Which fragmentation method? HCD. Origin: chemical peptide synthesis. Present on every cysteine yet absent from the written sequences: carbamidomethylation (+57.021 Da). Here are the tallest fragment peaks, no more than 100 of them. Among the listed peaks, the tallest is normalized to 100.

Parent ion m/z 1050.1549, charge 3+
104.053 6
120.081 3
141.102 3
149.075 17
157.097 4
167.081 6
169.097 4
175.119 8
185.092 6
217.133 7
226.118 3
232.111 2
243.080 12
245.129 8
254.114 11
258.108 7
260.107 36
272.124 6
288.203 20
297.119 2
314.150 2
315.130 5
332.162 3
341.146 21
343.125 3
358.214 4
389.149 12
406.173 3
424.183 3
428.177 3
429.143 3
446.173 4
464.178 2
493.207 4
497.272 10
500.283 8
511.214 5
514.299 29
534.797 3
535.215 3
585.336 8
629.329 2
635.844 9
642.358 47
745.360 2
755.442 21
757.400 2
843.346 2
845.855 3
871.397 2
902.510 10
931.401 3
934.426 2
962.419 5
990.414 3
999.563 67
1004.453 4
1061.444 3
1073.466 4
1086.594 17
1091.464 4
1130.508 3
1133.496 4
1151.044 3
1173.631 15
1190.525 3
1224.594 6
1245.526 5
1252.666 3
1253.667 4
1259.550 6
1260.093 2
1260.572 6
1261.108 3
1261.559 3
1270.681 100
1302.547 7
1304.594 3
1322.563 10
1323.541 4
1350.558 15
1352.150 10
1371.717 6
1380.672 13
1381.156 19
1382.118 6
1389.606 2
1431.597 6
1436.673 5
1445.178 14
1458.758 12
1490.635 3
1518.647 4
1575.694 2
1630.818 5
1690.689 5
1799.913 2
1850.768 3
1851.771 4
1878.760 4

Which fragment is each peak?
  175.119 y1 +R
  288.203 y2 +L
  514.299 y4 +PE
  585.336 y5 +A
  642.358 y6 +G
  755.442 y7 +L
  902.510 y8 +F
  999.563 y9 +P
  500.283 y9++
  1086.594 y10 +S
  1173.631 y11 +S
  1270.681 y12 +P
  635.844 y12++
  1371.717 y13 +T
  1458.758 y14 +S
  1630.818 y16 +GD
  1151.044 y22++
  1224.594 y23++ +F
  1260.093 y24++ +A
  1352.150 y26++ +PS
  1445.178 y28++ +EG
  260.107 b2 +MQ
  389.149 b3 +E
  446.173 b4 +G
  1004.453 b9
  1133.496 b10 +E
  1190.525 b11 +G
  1350.558 b12 +C
  1518.647 b14 +PA
  1690.689 b16 +GD
  845.855 b16++
  1878.760 b18 +ST
  497.272 y4-NH3
  534.797 y10-H2O++
  1252.666 y12-H2O
  1436.673 y28-NH3++
  243.080 b2-NH3
  429.143 b4-NH3
  232.111 a2
  1322.563 a12
  141.102 internal PA-CO
  157.097 internal PS-CO
  167.081 internal PS-H2O
  169.097 internal PA
  185.092 internal PS
  217.133 internal PF-CO
  226.118 internal PAG
  245.129 internal PF
  254.114 internal PSS-H2O
  258.108 internal QE
  272.124 internal PSS
  297.119 internal QEG-H2O
  314.150 internal SPF-H2O
  315.130 internal QEG
  332.162 internal SPF
  341.146 internal PAGD
  358.214 internal PFL
  428.177 internal PAGDS
  629.329 internal PSSPFL
  104.053 imm(M)
  120.081 imm(F)
  1253.667 y12-H2O isotope

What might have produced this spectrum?
MQEGPSAFREGCPAGDSTPSSPFLGAPELR, 99%